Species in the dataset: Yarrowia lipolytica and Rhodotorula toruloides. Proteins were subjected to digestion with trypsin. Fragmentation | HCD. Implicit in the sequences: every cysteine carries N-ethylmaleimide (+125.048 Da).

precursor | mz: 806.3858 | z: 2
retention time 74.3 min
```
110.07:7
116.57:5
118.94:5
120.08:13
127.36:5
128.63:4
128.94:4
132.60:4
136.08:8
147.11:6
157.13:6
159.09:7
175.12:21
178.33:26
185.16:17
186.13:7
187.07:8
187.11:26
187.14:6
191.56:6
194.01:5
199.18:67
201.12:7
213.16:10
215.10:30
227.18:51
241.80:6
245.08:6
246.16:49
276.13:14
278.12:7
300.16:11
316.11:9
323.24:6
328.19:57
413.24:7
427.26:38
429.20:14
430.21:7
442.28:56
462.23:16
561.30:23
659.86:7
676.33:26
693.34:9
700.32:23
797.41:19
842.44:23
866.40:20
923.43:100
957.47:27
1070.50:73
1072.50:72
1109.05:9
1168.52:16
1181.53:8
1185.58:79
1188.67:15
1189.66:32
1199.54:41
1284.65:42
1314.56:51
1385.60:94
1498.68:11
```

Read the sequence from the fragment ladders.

From precursor m/z 806.3858 and charge 2+, the neutral mass comes to 1610.757 Da.

Beginning at water plus a proton (19.018), read the y ions from the C-terminus:
y1 175.12: +156.10 = R
y2 246.16: +71.04 = A
y4 462.23: +216.07 = a gap consistent with D + T, or E + S
y5 561.30: +99.07 = V
y6 676.33: +115.03 = D
y7 866.40: +190.07 = W(+3.99)
y8 923.43: +57.03 = G
y9 1070.50: +147.07 = F
y10 1199.54: +129.04 = E
y11 1314.56: +115.02 = D
y12 1385.60: +71.04 = A
y13 1498.68: +113.08 = L/I
From the last y ion to the whole peptide (MH+): 113.08 = L/I

b ladder, starting at 1.007 for a proton, read from the N-terminus:
b2 227.18: +226.17 = possibly L/I + L/I
b? 413.24: +186.06 = a gap consistent with W, or A + D, or E + G

Result: LLADEFGW[Trp->Kynurenin]DV<gap 216.07>AR, incomplete where a mass is shown. Any L could be I.

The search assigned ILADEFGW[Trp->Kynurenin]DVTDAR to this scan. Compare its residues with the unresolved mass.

216.07 = TD (calculated 216.075)
Its calculated mass is 1610.758 Da, and the precursor gives 1610.757.

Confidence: probable
Peaks accounted for: 120.08: imm F | 159.09: imm W | 175.12: y(1) | 187.07: AD internal | 187.11: DV-CO internal | 199.18: a(2) | 201.12: VT internal | 215.10: DV internal | 227.18: b(2) | 245.08: DE internal | 246.16: y(2) | 300.16: LAD internal | 316.11: ADE internal | 413.24: b(4) | 429.20: LADE internal | 462.23: y(4) | 561.30: y(5) | 676.33: y(6) | 866.40: y(7) | 923.43: y(8) | 1070.50: y(9) | 1181.53: y(10)-H2O | 1199.54: y(10) | 1314.56: y(11) | 1385.60: y(12) | 1498.68: y(13)